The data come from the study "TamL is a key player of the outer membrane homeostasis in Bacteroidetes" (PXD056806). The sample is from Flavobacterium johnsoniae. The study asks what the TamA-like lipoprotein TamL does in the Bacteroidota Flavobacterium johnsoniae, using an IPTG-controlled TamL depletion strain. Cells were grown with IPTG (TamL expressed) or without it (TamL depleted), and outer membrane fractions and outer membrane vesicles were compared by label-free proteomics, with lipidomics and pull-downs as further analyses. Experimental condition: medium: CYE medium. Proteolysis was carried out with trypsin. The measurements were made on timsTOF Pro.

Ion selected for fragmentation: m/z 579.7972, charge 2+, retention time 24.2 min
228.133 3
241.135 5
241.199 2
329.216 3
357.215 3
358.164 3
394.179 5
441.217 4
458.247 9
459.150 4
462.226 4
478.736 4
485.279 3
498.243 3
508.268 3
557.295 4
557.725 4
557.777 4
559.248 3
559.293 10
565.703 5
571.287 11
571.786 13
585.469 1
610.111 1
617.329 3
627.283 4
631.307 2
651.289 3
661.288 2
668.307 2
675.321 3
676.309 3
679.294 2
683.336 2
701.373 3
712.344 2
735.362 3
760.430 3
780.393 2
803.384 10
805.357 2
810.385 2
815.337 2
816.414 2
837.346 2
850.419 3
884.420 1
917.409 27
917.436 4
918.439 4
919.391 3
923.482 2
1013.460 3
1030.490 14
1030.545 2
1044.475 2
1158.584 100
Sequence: KIDQDTPWR
Match confidence: 99%
Modified residues: none
Chemical formula: C51H79N15O16
Calculated monoisotopic mass: 1157.5829 Da
Precursor mass error: -2.7 ppm
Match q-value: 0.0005
Protein match: Iron complex outermembrane recepter protein (SAMN05444388_113106, A0A1M5UDH3)
Protein positions: 364-372
Stretches of unproven order: P7-R9
Identified fragments:
228.133 3 ?
241.135 5 ?
241.199 2 ?
329.216 3 a3
357.215 3 b3
358.164 3 ?
394.179 5 ?
441.217 4 y3-NH3
458.247 9 y3
459.150 4 ?
462.226 4 ?
478.736 4 ?
485.279 3 b4
498.243 3 ?
508.268 3 ?
557.295 4 ?
557.725 4 ?
557.777 4 ?
559.248 3 ?
559.293 10 y4
565.703 5 ?
571.287 11 prec-NH3^2
571.786 13 prec-NH3^2 iso1
585.469 1 ?
610.111 1 ?
617.329 3 ?
627.283 4 ?
631.307 2 ?
651.289 3 ?
661.288 2 ?
668.307 2 ?
675.321 3 ?
676.309 3 ?
679.294 2 ?
683.336 2 b6-H2O
701.373 3 ?
712.344 2 ?
735.362 3 ?
760.430 3 ?
780.393 2 b7-H2O
803.384 10 ?
805.357 2 ?
810.385 2 ?
815.337 2 ?
816.414 2 ?
837.346 2 ?
850.419 3 ?
884.420 1 ?
917.409 27 y7
917.436 4 ?
918.439 4 ?
919.391 3 ?
923.482 2 ?
1013.460 3 y8-NH3
1030.490 14 y8
1030.545 2 ?
1044.475 2 ?
1158.584 100 prec